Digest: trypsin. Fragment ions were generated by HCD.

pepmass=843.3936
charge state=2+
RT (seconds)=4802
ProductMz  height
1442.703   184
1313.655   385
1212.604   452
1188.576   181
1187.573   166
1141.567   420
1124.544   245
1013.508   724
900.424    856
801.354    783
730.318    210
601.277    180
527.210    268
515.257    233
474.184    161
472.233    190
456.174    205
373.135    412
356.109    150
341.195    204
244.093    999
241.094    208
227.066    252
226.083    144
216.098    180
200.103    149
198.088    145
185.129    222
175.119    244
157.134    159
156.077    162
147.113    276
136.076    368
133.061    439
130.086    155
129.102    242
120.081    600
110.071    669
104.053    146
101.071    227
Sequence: DQETAQLVAEEMGHK
Confidence: confident
Modifications: none
Chemical formula: C69H112N20O27S
Mass error: -0.0 ppm
Bond coverage: 12 of 14
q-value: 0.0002
Cleavage: one end was not made by the enzyme
Peak assignments:
  101.071 imm(Q)
  104.053 imm(M)
  110.071 imm(H)
  129.102 y1-H2O
  130.086 y1-NH3
  147.113 y1
  200.103 int. AQ
  216.098 a2
  226.083 b2-H2O
  227.066 b2-NH3
  244.093 b2
  341.195 y3
  356.109 b3-NH3
  373.135 b3
  456.174 b4-H2O
  472.233 y4
  474.184 b4
  527.210 b5-H2O
  601.277 y5
  730.318 y6
  801.354 y7
  900.424 y8
  1013.508 y9
  1124.544 y10-NH3
  1141.567 y10
  1212.604 y11
  1313.655 y12
  1442.703 y13